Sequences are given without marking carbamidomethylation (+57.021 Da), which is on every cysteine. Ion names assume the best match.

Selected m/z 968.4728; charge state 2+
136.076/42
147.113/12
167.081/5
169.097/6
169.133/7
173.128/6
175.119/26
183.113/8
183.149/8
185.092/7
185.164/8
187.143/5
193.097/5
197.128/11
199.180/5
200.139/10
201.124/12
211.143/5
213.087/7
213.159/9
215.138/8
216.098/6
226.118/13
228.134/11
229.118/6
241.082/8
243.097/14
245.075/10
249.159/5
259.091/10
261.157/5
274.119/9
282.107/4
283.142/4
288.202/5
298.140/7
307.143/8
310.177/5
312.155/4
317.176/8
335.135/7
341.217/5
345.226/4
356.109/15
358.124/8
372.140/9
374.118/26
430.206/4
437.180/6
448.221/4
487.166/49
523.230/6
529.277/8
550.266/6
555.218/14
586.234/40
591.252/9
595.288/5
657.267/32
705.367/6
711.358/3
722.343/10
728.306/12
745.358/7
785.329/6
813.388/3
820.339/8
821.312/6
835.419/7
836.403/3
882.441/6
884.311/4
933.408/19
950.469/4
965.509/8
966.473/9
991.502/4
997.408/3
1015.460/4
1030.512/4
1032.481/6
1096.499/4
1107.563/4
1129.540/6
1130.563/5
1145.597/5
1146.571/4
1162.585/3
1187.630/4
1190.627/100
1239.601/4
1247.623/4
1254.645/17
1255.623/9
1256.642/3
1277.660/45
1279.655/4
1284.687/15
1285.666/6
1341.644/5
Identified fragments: 136.076 immonium Y; 175.119 y1; 595.288 b5; 705.367 y6-CH4SO; 882.441 y7; 1190.627 y10-CH4SO; 1254.645 y10; 1277.660 y11-CH4SO; 1341.644 y11
Peptide call: FGYNLSPQFINFM(ox)VSR
Confidence: 90%
Modifications: oxidation on M13 | Calculated monoisotopic mass: 1934.9349 Da | Precursor error: -2.0 ppm | Explained intensity: 25% | Backbone bonds with an ion: 4 of 15 | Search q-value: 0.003

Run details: Taxon: Schistosoma mansoni. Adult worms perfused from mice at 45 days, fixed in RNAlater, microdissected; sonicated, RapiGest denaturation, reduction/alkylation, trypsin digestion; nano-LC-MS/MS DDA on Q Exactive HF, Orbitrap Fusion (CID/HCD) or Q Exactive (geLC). Sample details: material: male head; time: adult, 45 days after mouse infection; sex: male. Digest: trypsin.